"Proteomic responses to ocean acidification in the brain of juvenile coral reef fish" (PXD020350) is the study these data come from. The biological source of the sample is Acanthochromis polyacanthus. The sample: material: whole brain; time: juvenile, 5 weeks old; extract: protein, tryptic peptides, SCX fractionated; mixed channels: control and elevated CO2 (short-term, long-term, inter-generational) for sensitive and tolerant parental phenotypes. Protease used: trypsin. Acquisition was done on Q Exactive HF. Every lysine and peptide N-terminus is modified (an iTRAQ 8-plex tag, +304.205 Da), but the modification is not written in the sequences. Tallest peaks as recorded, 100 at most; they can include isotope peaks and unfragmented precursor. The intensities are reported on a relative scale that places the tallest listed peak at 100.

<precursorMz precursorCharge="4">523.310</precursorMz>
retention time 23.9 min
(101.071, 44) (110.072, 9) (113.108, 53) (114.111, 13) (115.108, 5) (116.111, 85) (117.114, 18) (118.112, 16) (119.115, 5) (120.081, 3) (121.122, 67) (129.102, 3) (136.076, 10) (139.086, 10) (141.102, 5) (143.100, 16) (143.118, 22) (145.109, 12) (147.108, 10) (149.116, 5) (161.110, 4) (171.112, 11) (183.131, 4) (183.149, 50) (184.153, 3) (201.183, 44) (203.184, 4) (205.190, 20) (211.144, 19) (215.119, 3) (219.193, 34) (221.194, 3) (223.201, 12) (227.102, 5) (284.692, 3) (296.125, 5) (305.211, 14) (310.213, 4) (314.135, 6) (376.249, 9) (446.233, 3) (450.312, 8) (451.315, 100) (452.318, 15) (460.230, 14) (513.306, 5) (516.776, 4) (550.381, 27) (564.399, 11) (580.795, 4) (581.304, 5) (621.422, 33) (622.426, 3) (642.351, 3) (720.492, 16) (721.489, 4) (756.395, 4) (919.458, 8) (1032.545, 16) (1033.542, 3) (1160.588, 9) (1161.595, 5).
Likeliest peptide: AHENYLQPLVAVK
Certainty: almost certain
Runners-up: none
Formula: C82[13C]14H156N24[15N]2O25
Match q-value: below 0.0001
Species: Acanthochromis polyacanthus
Order not fixed by the main ion series: P8-L9
Fragment matches: {"451.315": "y1", "550.381": "y2", "621.422": "y3", "720.492": "y4", "376.249": "b1", "513.306": "b2", "642.351": "b3", "756.395": "b4", "919.458": "b5", "460.230": "b5(2+)", "1032.545": "b6", "516.776": "b6(2+)", "1160.588": "b7", "580.795": "b7(2+)", "143.118": "internal-VA-CO", "171.112": "internal-VA", "183.149": "internal-PL-CO", "211.144": "internal-PL", "310.213": "internal-PLV", "101.071": "imm Q", "110.072": "imm H", "136.076": "imm Y", "305.211": "intact tag", "113.108": "reporter", "114.111": "reporter", "115.108": "reporter", "116.111": "reporter", "117.114": "reporter", "118.112": "reporter", "119.115": "reporter", "121.122": "reporter", "184.153": "internal-PL-CO+i", "452.318": "y1+i", "622.426": "y3+i", "721.489": "y4+i", "1033.542": "b6+i", "1161.595": "b7+i"}